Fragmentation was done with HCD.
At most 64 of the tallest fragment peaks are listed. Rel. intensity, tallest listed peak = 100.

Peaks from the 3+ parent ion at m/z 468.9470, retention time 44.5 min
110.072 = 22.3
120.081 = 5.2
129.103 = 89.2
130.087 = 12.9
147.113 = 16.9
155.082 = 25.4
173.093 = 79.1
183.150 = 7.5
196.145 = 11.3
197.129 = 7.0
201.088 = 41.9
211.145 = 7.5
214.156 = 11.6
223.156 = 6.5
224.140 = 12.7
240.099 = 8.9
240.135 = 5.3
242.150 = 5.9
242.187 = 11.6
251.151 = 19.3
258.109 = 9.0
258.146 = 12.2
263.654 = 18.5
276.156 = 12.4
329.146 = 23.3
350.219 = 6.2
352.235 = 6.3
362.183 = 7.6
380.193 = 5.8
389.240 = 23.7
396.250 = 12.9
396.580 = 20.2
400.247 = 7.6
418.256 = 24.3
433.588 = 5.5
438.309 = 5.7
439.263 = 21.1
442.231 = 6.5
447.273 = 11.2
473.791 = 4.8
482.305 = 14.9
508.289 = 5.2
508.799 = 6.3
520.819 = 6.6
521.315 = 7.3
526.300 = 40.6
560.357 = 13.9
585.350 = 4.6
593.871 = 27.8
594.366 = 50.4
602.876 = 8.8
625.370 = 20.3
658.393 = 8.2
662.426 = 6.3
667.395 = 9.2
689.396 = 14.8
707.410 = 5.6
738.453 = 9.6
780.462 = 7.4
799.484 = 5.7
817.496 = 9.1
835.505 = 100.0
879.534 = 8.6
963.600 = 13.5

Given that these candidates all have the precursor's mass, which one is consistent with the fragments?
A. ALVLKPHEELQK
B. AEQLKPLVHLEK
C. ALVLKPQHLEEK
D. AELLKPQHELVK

B, peptide AEQLKPLVHLEK. A count of matched b and y ions gives 2 for A, 19 for B, 3 for C and 6 for D.

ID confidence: 99%
Peak assignments: 110.07: H immonium, 129.10: y1-H2O, 130.09: y1-NH3, 147.11: y1, 173.09: a2, 183.15: internal PL-CO, 201.09: b2, 211.15: internal PL, 214.16: internal QL-CO, 223.16: internal HL-CO, 240.10: internal EQ-H2O, 242.15: internal QL, 242.19: internal LK, 251.15: internal HL, 258.11: internal EQ, 258.15: y2-H2O, 263.65: y4++, 276.16: y2, 329.15: b3, 350.22: internal LVH, 362.18: internal HLE-H2O, 380.19: internal HLE, 389.24: y3, 418.26: y7++, 438.31: internal KPLV, 442.23: b4, 447.27: internal PLVH, 473.79: y8-NH3++, 482.31: y8++, 508.29: y4-H2O, 508.80: b9++, 526.30: y4, 560.36: internal PLVHL, 593.87: y10-H2O++, 594.37: y10-NH3++, 602.88: y10++, 625.37: y5, 658.39: y11-H2O++, 667.40: y11++, 689.40: internal PLVHLE, 738.45: y6, 780.46: b7, 817.50: y7-H2O, 835.51: y7, 879.53: b8, 963.60: y8